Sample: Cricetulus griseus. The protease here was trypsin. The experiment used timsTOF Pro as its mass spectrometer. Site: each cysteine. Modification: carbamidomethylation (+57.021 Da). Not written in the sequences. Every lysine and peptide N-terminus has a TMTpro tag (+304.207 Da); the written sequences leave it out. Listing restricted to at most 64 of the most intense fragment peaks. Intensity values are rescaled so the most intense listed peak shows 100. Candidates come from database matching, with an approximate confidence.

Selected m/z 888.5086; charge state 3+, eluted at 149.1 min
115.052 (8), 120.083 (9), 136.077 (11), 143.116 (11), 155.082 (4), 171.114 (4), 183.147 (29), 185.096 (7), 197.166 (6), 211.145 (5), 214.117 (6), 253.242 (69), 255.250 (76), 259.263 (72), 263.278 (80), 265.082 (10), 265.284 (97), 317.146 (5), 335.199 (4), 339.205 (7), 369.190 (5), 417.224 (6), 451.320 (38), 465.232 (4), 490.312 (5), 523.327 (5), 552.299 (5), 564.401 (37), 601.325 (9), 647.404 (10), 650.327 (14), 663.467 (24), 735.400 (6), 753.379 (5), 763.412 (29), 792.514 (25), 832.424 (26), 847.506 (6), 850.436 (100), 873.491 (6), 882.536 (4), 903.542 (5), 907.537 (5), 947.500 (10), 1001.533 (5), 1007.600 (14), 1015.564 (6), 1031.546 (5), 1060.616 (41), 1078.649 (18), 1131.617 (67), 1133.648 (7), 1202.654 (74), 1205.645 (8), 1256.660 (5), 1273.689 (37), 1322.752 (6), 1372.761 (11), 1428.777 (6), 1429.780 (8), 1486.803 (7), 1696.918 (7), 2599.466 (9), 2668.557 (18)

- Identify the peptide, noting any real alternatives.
  QGCLSPLAAAVGGVASQEVLK
Estimated confidence: 99%

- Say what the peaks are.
  451.320 → y1 +K
564.401 → y2 +L
663.467 → y3 +V
792.514 → y4 +E
1007.600 → y6 +SQ
1078.649 → y7 +A
907.537 → y16++
650.327 → b3 +QGC
763.412 → b4 +L
850.436 → b5 +S
947.500 → b6 +P
1131.617 → b8 +LA
1202.654 → b9 +A
1273.689 → b10 +A
1372.761 → b11 +V
1429.780 → b12 +G
1486.803 → b13 +G
903.542 → y5-NH3
832.424 → b5-H2O
1256.660 → b10-NH3
171.114 → internal-AV
211.145 → internal-PL
214.117 → internal-AAA
523.327 → internal-PLAAAV